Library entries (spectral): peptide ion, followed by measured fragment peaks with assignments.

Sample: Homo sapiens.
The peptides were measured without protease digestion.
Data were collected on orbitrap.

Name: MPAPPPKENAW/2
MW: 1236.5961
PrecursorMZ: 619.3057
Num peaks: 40
120.081 5
126.055 5
129.103 20
136.076 9
141.103 13 internal PA-CO
159.092 7 immonium W
169.098 13 internal PA
181.098 7
188.071 14
195.113 5 internal PP
201.106 9 a2
205.098 9 y1
226.156 5 internal PK
229.101 10 b2
252.135 12
261.251 7
276.135 3 y2
282.128 9 b3-H2O
300.139 30 b3
323.209 7 internal PPK
420.262 4 internal PPPK
452.251 4 internal PPKE
531.295 4
540.279 5 internal PKENA
566.292 4 internal PPKEN
591.298 3 b6
609.338 5
637.332 14 internal PPKENA
647.316 3 y5
663.347 5 internal PPPKEN
706.391 8
734.385 18
744.370 27 y6
823.410 3 y7-H2O
824.396 6 y7-NH3
841.423 100 y7
892.469 4
921.452 4 y8-NH3
938.476 88 y8
1009.512 10 y9
Confidence in the match: firm

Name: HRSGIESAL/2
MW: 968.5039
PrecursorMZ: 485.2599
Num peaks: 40
70.066 6
72.081 6
83.686 8
83.694 6
83.700 5
86.097 31 immonium L/I
102.055 3 immonium E
110.072 9 immonium H
120.081 3
129.102 3
130.748 3
130.756 5
130.766 6
130.773 9
130.785 5
131.081 4 internal SA-CO
132.102 33 y1
136.076 4
159.076 11 internal SA
203.139 15 y2
210.522 4
294.167 5 b2
326.681 3
468.871 3
476.253 3 precursor-H2O++
486.878 20
523.067 3
523.311 19 a5
537.521 4
545.685 3
551.304 11 b5
652.353 4 a6
680.345 48 b6
749.368 77 b7-H2O
767.377 100 b7
792.410 12
810.421 27 a8
820.405 47 b8-H2O
838.416 50 b8
969.509 36 precursor
Confidence in the match: firm